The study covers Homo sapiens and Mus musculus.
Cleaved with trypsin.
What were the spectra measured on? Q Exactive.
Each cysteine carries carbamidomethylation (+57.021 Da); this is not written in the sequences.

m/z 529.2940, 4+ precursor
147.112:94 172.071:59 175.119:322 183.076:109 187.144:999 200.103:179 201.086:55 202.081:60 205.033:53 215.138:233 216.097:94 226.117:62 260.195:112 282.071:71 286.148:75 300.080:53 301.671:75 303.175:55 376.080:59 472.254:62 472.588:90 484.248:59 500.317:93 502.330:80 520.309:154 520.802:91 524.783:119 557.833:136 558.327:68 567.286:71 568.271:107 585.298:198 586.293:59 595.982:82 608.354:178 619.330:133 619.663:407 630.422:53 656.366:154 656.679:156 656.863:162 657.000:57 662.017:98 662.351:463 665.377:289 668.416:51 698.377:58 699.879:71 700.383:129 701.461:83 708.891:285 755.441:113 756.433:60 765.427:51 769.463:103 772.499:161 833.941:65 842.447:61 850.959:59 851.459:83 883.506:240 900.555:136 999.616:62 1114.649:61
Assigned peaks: 147.11 -> y(1), 260.20 -> y(2), 502.33 -> y(4), 630.42 -> y(5), 701.46 -> y(6), 772.50 -> y(7), 900.56 -> y(8), 999.62 -> y(9), 500.32 -> y(9)^2, 1114.65 -> y(10), 557.83 -> y(10)^2, 608.35 -> y(11)^2, 665.38 -> y(12)^2, 708.89 -> y(13)^2, 765.43 -> y(14)^2, 850.96 -> y(16)^2, 215.14 -> b(2), 585.30 -> b(6), 698.38 -> b(7), 656.68 -> b(19)^3, 656.37 -> y(12)-18^2, 656.86 -> y(12)-17^2, 699.88 -> y(13)-18^2, 700.38 -> y(13)-17^2, 756.43 -> y(14)-18^2, 842.45 -> y(16)-17^2, 567.29 -> b(6)-18, 568.27 -> b(6)-17, 187.14 -> a(2), 524.78 -> parent-18^4, 172.07 -> int GN, 200.10 -> int AQ, 202.08 -> int SN, 216.10 -> int NT, 851.46 -> y(16)^2 iso1
Best candidate: TIAQGNLSNTDVQAAKNKLK, secure, 99%
Chemical formula: C89H156N28O31
Share of listed intensity explained: 60%
Bonds covered: 15 of 19
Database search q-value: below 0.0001
Source protein: Cytochrome b-c1 complex subunit 2, mitochondrial (UQCRC2, P22695)
Location: 360-379
Species: Homo sapiens